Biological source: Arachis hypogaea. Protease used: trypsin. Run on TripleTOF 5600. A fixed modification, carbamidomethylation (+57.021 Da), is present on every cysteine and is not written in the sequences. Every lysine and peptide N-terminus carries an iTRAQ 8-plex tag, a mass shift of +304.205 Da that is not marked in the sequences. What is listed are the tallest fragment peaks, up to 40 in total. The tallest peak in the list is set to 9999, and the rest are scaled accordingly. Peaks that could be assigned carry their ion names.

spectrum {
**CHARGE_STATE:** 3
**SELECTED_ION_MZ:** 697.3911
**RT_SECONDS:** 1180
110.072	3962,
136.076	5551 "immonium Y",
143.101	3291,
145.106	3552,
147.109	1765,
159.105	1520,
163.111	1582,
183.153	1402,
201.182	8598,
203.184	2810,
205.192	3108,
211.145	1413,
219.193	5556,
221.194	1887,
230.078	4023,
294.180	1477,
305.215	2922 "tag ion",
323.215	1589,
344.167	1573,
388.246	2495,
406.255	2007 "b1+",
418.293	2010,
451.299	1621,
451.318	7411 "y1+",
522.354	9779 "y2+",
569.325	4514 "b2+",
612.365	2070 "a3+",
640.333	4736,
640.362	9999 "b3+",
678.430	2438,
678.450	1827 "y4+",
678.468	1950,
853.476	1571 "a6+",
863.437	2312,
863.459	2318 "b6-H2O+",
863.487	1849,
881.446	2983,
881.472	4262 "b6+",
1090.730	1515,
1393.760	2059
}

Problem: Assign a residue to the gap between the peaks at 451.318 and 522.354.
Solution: gap=71.036; residue=alanine (A); residue mass=71.037

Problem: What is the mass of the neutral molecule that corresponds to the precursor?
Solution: Using (m/z − 1.00728) × 3, the mass is 2089.151 Da.

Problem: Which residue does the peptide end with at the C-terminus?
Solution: Lysine, written K.

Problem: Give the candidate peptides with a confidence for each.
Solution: TYAPGSPLTGYGVAK
Confidence: confident